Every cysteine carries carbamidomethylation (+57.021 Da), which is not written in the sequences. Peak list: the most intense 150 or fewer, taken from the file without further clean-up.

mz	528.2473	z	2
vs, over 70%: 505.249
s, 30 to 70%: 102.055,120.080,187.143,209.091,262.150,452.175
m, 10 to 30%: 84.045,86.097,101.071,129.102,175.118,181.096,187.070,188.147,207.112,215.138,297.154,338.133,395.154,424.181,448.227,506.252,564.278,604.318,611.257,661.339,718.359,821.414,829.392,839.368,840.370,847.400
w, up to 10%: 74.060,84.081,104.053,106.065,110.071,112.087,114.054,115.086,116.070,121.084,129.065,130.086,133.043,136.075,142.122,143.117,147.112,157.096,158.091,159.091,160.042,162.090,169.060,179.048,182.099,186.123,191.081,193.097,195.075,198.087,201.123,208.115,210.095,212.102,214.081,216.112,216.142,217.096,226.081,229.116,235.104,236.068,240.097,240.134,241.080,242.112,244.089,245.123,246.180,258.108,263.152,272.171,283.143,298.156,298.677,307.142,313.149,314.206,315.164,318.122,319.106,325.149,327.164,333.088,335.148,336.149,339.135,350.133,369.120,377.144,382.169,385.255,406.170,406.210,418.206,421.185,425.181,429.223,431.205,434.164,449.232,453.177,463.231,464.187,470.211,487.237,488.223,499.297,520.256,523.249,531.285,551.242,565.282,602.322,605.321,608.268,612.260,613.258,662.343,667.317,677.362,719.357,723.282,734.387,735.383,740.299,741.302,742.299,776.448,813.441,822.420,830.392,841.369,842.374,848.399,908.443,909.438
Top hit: [Gln->pyro-Glu]-QPEGGVGWSR - 99%
Modified residues: cyclisation to pyroglutamate on the N-terminus
Chemical formula: C46H66N14O15
Calculated mass: 1054.4832 Da
Error: -3.0 ppm
Matched intensity: 53%
Source protein: Endosialin (CD248, Q9HCU0)
Protein positions: 216-225
Organism: Homo sapiens
Observed mass: 1054.480 Da
What each peak is: 84.045 (a1+), 101.071 (imm Q), 102.055 (imm E), 112.087 (imm R-NH3), 129.102 (int GV-CO), 157.096 (int GV), 158.091 (y1-NH3+), 159.091 (imm W), 169.060 (int EG-H2O), 175.118 (y1+), 181.096 (a2+), 182.099 (a2+ isotope), 187.070 (int EG), 191.081 (b2-H2O+), 209.091 (b2+), 210.095 (b2+ isotope), 226.081 (int EGG-H2O), 244.089 (int EGG), 245.123 (y2-NH3+), 262.150 (y2+), 263.152 (y2+ isotope), 338.133 (b3+), 339.135 (b3+ isotope), 377.144 (b4-H2O+), 395.154 (b4+), 424.181 (a5+), 425.181 (a5+ isotope), 431.205 (y3-NH3+), 434.164 (b5-H2O+), 448.227 (y3+), 449.232 (y3+ isotope), 452.175 (b5+), 453.177 (b5+ isotope), 487.237 (y4-H2O+), 488.223 (y4-NH3+), 505.249 (y4+), 506.252 (y4+ isotope), 523.249 (a6+), 551.242 (b6+), 604.318 (y5+), 605.321 (y5+ isotope), 608.268 (b7+), 661.339 (y6+), 662.343 (y6+ isotope), 718.359 (y7+), 719.357 (y7+ isotope), 829.392 (y8-H2O+), 830.392 (y8-H2O+ isotope), 847.400 (y8+), 848.399 (y8+ isotope)
Probable second peptide in the scan: FSSGITGCVK/2 at m/z 528.26, with 147.112 (y1+), 235.104 (b2+), 246.180 (y2+), 406.210 (y3+), 463.231 (y4+), 564.278 (y5+), 677.362 (y6+), 734.387 (y7+), 821.414 (y8+), 908.443 (y9+)

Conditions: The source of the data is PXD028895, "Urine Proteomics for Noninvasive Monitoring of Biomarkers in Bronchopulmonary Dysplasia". The sample comes from Homo sapiens. Sample details: material: urine; time: within 72 hours of birth; extract: MStern Blotting tryptic digest. Enzyme used for proteolysis: trypsin. Fragment spectra were generated by HCD and measured on Q Exactive.